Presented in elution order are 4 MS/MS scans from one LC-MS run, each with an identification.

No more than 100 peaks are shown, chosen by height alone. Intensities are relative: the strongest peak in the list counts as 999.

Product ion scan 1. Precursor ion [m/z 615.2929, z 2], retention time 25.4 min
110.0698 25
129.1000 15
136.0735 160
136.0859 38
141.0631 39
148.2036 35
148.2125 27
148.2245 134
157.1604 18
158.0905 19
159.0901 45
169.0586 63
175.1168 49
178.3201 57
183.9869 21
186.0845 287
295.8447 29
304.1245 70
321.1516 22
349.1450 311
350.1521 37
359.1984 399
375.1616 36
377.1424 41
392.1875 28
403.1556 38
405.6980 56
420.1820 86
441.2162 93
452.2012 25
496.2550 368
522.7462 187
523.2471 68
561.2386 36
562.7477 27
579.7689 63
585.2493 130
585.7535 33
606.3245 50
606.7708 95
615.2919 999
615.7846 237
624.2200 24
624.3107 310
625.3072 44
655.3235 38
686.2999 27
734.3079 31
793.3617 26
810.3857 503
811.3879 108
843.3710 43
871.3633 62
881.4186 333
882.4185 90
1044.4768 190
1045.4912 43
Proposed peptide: ANYAWQHPSR 99%
Calculated mass: 1228.5738 Da
Assignments:
  110.0698 Imm-H
  136.0735 Imm-Y
  158.0905 a2
  159.0901 Imm-W
  169.0586 b2-NH3
  175.1168 y1
  186.0845 b2
  321.1516 a3
  349.1450 b3
  350.1521 b3+i
  359.1984 y3
  392.1875 a4
  403.1556 b4-NH3
  405.6980 y6²⁺
  420.1820 b4
  441.2162 y7²⁺
  496.2550 y4
  522.7462 y8²⁺
  523.2471 y8²⁺+i
  579.7689 y9²⁺
  606.7708 p-NH3²⁺
  624.3107 y5
  734.3079 b6
  793.3617 y6-NH3
  810.3857 y6
  811.3879 y6+i
  843.3710 a7
  871.3633 b7
  881.4186 y7
  882.4185 y7+i
  1044.4768 y8

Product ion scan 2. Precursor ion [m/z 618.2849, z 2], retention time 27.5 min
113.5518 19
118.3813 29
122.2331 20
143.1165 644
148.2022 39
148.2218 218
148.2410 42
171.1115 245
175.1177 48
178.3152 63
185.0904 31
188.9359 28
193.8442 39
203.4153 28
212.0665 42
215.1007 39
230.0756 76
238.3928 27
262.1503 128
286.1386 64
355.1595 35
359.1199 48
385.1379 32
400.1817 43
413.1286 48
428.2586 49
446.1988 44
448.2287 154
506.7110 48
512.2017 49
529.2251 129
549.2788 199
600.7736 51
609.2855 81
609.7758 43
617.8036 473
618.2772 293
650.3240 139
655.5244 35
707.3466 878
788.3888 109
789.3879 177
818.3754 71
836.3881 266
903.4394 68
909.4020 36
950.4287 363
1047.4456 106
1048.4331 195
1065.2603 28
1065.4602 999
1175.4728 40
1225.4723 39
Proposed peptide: AVDNEGTTWSR 99%
Calculated mass: 1234.5578 Da
Assignments:
  143.1165 a2
  171.1115 b2
  175.1177 y1
  215.1007 int VD
  230.0756 int DN
  262.1503 y2
  286.1386 b3
  359.1199 int DNE
  400.1817 b4
  446.1988 int GTTW
  448.2287 y3
  512.2017 b5-NH3
  529.2251 b5
  549.2788 y4
  609.2855 p-H2O²⁺
  609.7758 p-NH3²⁺
  650.3240 y5
  707.3466 y6
  818.3754 y7-H2O
  836.3881 y7
  950.4287 y8
  1047.4456 y9-H2O
  1048.4331 y9-NH3
  1065.4602 y9

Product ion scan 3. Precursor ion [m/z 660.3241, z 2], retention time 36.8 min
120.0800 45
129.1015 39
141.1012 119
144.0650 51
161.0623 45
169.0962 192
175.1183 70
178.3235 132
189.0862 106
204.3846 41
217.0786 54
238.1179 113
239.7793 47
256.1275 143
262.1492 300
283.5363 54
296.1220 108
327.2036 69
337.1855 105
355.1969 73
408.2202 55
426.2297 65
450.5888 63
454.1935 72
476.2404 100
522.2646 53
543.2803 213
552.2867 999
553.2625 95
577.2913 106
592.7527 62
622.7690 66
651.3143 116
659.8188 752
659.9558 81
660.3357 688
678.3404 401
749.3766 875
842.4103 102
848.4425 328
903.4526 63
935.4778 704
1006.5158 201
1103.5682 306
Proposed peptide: DTPASVATTVDSR 99%
Calculated mass: 1318.6365 Da; Source protein: BY PROTMAP: gi|472585459|gb|EMS23013.1| Usp (Universal stress protein) family protein [Rhodosporidium toruloides NP11] gi|647399427|emb|CDR44189.1| RHTO0S09e01024g1_1 [Rhodosporidium toruloides] (FGENESH: predicted gene_11.294, A0A0K3CMM8)
Assignments:
  141.1012 int PA-CO
  169.0962 int PA
  175.1183 y1
  189.0862 a2
  217.0786 b2
  238.1179 int PAS-H2O
  256.1275 int PAS
  262.1492 y2
  296.1220 b3-H2O
  355.1969 int PASV
  454.1935 b5-H2O
  476.2404 y4
  543.2803 y11-H2O²⁺
  552.2867 y11²⁺
  553.2625 b6-H2O
  577.2913 y5
  651.3143 p-H2O²⁺
  678.3404 y6
  749.3766 y7
  848.4425 y8
  935.4778 y9
  1006.5158 y10
  1103.5682 y11

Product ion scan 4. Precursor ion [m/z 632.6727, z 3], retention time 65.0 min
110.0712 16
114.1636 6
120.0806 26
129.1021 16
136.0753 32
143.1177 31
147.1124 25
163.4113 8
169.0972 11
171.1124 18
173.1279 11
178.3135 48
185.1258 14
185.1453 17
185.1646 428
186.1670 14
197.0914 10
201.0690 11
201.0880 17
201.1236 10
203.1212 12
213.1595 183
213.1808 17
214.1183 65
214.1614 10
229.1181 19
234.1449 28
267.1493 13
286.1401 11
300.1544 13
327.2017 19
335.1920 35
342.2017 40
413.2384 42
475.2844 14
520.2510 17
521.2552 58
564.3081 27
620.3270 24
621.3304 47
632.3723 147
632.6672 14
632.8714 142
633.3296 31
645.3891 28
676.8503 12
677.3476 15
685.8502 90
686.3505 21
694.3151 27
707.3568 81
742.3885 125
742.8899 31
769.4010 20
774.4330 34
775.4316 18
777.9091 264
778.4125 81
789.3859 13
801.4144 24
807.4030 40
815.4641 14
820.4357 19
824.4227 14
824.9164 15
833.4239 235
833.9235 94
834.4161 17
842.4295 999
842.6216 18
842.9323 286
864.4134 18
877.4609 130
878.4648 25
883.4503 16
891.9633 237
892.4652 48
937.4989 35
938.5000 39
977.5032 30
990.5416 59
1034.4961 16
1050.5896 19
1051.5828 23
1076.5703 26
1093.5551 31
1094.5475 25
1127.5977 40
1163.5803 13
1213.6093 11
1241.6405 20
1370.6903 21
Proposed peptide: IVEAIENHLGISVGETSK 99%
Calculated mass: 1895.0000 Da
Assignments:
  110.0712 Imm-H
  129.1021 y1-H2O
  143.1177 int LG-CO
  147.1124 y1
  171.1124 int LG
  173.1279 int IS-CO
  185.1646 a2
  186.1670 a2+i
  201.0880 int EA
  201.1236 int IS
  213.1595 b2
  214.1614 b2+i
  229.1181 int VE
  234.1449 y2
  286.1401 int VGE
  300.1544 int VEA
  335.1920 y3
  342.2017 b3
  413.2384 b4
  521.2552 y5
  564.3081 y11²⁺
  620.3270 y6
  621.3304 y12²⁺
  685.8502 y13²⁺
  686.3505 y13²⁺+i
  707.3568 y7
  742.3885 y14²⁺
  742.8899 y14²⁺+i
  769.4010 b7
  777.9091 y15²⁺
  778.4125 y15²⁺+i
  820.4357 y8
  833.4239 y16-H2O²⁺
  833.9235 y16-H2O²⁺+i
  842.4295 y16²⁺
  842.9323 y16²⁺+i
  877.4609 y9
  878.4648 y9+i
  883.4503 y17-NH3²⁺
  891.9633 y17²⁺
  892.4652 y17²⁺+i
  990.5416 y10
  1076.5703 b10
  1127.5977 y11
  1241.6405 y12
  1370.6903 y13
Probably mixed in: VNLYEGILNTK/2 at m/z 632.35, with b2 214.1183, b3 327.2017, y4 475.2844, y6 645.3891, y7 774.4330, y8 937.4989

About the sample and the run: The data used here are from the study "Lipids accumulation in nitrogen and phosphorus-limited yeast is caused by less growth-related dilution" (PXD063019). The study's record names Yarrowia lipolytica and Rhodotorula toruloides. Conditions of this sample: strain: IFO0880; material: cells; method: label-free data-dependent acquisition, Orbitrap Fusion Lumos. The proteins had been digested by trypsin. Note that fragmentation was by HCD.